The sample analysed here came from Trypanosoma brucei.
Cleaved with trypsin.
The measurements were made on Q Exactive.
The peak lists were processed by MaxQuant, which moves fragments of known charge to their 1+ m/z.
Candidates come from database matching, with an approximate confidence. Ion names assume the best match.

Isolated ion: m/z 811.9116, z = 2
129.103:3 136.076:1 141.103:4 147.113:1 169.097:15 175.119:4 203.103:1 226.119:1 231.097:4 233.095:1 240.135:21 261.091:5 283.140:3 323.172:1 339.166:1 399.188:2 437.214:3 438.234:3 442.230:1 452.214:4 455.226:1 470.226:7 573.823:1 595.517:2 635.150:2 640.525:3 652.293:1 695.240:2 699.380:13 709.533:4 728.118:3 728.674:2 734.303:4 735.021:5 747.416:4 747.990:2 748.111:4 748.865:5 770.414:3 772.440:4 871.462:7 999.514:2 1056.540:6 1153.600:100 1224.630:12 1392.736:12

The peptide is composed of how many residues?
Number of residues: 17.

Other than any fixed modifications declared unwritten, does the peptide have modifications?
None.

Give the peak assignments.
175.119 → y1
699.380 → y6
770.414 → y7
871.462 → y8
999.514 → y10
1056.540 → y11
1153.600 → y12
1224.630 → y13
1392.736 → y15
231.097 → b2
399.188 → b4
470.226 → b5
452.214 → b5-H2O
203.103 → a2
442.230 → a5
141.103 → int. PA-CO
169.097 → int. PA
226.119 → int. APG
240.135 → int. PAA
283.140 → int. APGG
455.226 → int. PGGATA

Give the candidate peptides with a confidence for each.
#1 TEPAAPGGATAPEQAVR (0.99)

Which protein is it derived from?
Uncharacterized protein (Tb08.28F14.530, Q57W68), residues 476 to 492.

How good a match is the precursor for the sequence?
Using the theoretical m/z of 811.9103, one obtains an error of +1.6 ppm.

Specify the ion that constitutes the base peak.
The ion observed at m/z 1153.600 is y12. It represents the last 12 residues (PGGATAPEQAVR), charge 1+.

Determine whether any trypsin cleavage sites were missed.
It has none.